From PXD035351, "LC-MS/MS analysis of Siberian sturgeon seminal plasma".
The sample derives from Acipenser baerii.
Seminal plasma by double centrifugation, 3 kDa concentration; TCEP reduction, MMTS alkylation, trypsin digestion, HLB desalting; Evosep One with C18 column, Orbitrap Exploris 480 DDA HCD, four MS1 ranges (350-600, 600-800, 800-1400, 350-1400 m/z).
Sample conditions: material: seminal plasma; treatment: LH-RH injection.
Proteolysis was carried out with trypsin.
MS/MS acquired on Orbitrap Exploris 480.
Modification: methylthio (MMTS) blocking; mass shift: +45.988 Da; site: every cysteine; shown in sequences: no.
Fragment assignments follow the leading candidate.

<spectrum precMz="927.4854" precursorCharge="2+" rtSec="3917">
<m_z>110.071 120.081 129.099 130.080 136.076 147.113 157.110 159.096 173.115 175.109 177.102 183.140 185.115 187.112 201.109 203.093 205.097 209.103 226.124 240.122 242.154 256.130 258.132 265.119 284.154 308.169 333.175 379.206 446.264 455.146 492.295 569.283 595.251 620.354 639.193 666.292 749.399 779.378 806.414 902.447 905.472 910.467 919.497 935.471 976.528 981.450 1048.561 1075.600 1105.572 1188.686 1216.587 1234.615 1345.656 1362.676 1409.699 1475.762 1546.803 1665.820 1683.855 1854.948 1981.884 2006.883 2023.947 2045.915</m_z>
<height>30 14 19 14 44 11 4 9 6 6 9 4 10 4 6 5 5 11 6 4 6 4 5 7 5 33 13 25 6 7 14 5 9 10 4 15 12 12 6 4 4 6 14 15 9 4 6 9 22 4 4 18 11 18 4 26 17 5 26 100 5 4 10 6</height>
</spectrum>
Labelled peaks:
- b3, 308.169
- imm(H), 110.071
- y14, 1475.762
- y16, 1683.855
- b4, 379.206
- y11, 1105.572
- y13, 1362.676
- y12, 1234.615
- y15, 1546.803
- y9, 935.471
- y6, 666.292
- b5, 492.295
- b9, 919.497
- y3, 333.175
- y7, 779.378
- b7, 749.399
- y13-NH3, 1345.656
- internal AH, 209.103
- y1, 147.113
- b6, 620.354
- y5, 595.251
- b11, 1075.600
- b10, 976.528
- b8, 806.414
- y10, 1048.561
- y4, 446.264
- y16-H2O, 1665.820
- b12, 1188.686
- y12-H2O, 1216.587
Leading candidate: VAHALQEGLGVIACIGEK
Certainty: 0.99
PTMs: only the fixed ones; Theoretical neutral mass: 1852.9539 Da; Precursor error: +1.3 ppm; Intensity explained: 53%; Backbone bonds with an ion: 15 of 17; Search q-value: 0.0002; Precursor neutral mass: 1852.956 Da; Order not fixed by the main ion series: V1-A2, G16-E17